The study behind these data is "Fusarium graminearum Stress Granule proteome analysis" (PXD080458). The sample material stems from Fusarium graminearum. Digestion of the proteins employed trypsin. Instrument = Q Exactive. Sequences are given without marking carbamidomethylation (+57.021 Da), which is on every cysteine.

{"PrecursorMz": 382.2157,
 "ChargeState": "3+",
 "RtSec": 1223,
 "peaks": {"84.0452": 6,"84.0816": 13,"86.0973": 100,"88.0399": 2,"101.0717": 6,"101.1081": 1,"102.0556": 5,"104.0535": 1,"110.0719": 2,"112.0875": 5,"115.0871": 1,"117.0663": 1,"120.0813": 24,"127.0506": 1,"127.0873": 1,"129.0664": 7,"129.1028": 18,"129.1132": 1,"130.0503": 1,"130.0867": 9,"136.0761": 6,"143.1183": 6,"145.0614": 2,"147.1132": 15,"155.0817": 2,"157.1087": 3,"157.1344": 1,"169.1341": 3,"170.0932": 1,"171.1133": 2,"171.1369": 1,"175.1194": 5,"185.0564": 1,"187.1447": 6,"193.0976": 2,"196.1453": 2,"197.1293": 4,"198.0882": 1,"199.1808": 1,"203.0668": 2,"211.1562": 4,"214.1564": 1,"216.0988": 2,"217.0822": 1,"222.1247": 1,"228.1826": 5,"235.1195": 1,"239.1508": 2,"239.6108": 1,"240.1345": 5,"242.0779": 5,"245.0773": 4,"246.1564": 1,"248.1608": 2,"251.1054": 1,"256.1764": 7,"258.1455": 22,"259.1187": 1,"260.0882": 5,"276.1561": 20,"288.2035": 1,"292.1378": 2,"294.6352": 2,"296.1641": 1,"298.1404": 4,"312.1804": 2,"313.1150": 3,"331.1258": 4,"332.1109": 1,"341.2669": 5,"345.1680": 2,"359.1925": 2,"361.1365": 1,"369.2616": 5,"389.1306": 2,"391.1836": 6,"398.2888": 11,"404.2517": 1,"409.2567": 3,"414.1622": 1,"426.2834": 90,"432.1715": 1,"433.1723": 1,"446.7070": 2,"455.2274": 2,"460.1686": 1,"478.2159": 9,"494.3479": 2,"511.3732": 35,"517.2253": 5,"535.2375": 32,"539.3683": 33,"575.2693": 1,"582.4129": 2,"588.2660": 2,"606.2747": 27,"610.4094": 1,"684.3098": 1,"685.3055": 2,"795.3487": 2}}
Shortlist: {"RVIGIAGSDEK": "99%"}
PTMs: none | Matched intensity: 82% | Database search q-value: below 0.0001 | Protein match: Dehydrogenase FUB6 (FUG_LOCUS211466, A0A2H3GU77) | Observed mass: 1143.625 Da | Stretches of unproven order: R1-V2
Fragment annotation:
84.05,imm(E-H2O)
84.08,imm(K-NH3)
86.10,imm(L/I)
88.04,imm(D)
101.07,AG-CO internal
101.11,imm(K)
102.06,imm(E)
112.09,imm(R-NH3)
117.07,GS-CO internal
127.05,GS-H2O internal
129.07,AG internal
129.10,y1-H2O
129.11,a1
130.09,y1-NH3
143.12,IG-CO internal
145.06,GS internal
147.11,y1
171.11,IG internal
185.06,SD-H2O internal
198.09,AGS-H2O internal
203.07,SD internal
216.10,AGS internal
217.08,DE-CO internal
228.18,a2
239.15,b2-NH3
239.61,y4^2
242.08,GSD-H2O internal
245.08,DE internal
256.18,b2
258.15,y2-H2O
259.12,y5-H2O^2
260.09,GSD internal
276.16,y2
294.64,y6-H2O^2
331.13,AGSD internal
332.11,SDE internal
341.27,a3
369.26,b3
389.13,GSDE internal
391.18,y3
398.29,a4
409.26,b4-NH3
426.28,b4
478.22,y4
511.37,a5
517.23,y5-H2O
535.24,y5
539.37,b5
582.41,a6
588.27,y6-H2O
606.27,y6
610.41,b6